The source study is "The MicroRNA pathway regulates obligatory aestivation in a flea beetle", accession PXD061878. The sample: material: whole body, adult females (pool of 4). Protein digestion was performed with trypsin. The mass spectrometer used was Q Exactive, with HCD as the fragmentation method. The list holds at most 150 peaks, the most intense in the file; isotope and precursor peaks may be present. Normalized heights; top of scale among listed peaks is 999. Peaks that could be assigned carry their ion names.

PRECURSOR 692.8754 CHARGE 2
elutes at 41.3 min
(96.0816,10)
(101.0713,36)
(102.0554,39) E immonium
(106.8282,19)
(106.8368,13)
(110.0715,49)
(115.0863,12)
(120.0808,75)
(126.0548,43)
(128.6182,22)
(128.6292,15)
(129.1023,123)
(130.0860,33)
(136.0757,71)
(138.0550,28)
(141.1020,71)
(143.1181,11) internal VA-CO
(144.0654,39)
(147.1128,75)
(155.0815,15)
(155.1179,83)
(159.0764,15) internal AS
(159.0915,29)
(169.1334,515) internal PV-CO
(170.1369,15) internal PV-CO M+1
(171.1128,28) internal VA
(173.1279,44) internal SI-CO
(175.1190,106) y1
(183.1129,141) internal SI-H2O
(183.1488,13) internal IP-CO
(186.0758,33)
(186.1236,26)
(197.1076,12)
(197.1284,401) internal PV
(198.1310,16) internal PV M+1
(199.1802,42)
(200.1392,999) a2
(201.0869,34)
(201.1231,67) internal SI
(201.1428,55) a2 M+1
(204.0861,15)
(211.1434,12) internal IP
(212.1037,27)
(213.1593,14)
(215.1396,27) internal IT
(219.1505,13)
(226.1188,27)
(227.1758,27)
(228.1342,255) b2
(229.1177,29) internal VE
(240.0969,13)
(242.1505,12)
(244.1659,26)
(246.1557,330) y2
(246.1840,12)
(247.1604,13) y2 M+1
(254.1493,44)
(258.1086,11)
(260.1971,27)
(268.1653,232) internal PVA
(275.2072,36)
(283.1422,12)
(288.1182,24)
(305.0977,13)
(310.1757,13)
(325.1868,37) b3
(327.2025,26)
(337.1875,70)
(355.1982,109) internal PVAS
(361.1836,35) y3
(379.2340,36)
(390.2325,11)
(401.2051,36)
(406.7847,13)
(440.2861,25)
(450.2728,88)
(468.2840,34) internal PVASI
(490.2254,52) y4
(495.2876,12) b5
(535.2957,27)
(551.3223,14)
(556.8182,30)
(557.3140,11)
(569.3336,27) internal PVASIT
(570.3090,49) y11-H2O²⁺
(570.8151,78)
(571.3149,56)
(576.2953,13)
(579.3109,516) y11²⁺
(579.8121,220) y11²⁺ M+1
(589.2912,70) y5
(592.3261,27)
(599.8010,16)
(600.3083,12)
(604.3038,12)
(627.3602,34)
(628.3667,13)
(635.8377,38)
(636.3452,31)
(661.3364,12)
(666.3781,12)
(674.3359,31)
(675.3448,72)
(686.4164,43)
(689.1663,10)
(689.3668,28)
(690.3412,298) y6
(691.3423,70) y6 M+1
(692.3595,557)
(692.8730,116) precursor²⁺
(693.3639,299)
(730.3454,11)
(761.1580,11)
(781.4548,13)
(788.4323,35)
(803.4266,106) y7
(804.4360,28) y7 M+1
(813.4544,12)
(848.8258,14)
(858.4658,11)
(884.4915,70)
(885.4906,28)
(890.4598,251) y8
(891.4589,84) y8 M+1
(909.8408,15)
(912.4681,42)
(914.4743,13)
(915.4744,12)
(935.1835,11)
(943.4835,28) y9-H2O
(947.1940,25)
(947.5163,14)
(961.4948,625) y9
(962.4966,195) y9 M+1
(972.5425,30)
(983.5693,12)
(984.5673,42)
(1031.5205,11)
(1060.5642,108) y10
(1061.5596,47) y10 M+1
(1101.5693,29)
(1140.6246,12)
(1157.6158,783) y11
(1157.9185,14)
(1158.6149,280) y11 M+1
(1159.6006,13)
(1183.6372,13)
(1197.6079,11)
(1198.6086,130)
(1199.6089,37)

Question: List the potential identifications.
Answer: NIPVASITVEDAR - 99%

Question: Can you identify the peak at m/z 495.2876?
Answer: Identity of m/z 495.2876: b5 - the first 5 residues (NIPVA), charge 1+.